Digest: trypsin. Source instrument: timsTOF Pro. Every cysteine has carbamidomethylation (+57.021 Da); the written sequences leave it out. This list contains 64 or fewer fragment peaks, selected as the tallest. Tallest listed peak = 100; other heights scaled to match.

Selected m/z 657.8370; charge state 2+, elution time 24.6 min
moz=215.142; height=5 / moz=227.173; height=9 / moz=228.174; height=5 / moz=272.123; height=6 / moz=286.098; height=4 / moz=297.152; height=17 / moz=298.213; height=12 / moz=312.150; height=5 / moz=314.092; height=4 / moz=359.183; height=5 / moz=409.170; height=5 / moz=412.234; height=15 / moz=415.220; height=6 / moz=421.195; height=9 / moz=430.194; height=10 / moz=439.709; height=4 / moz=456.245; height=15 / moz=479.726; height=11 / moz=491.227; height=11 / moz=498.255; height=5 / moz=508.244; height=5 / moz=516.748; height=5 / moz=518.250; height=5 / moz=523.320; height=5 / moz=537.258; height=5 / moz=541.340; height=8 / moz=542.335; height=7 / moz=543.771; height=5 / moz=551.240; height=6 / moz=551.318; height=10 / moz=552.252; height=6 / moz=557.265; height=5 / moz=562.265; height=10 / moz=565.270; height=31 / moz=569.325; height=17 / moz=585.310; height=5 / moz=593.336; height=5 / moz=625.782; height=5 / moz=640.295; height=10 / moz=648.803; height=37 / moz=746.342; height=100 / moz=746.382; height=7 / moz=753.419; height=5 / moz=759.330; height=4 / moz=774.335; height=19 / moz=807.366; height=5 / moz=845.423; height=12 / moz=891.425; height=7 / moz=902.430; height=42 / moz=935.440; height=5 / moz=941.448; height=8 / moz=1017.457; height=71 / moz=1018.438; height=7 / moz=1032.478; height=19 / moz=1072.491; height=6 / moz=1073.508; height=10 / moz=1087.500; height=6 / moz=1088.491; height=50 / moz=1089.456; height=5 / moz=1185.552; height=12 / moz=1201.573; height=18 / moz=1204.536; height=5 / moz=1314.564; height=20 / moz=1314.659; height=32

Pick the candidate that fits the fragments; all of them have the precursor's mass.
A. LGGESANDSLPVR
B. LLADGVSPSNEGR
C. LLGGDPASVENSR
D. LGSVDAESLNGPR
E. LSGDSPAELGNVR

The answer is LLADGVSPSNEGR, option B.

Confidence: 99%
Peak identities:
y5+ 562.265
y7+ 746.342
y8+ 845.423
y9+ 902.430
y10+ 1017.457
y11+ 1088.491
y12+ 1201.573
b2+ 227.173
b3+ 298.213
b6+ 569.325
b8+ 753.419
b6-H2O+ 551.318
parent+ 1314.659
int DGV 272.123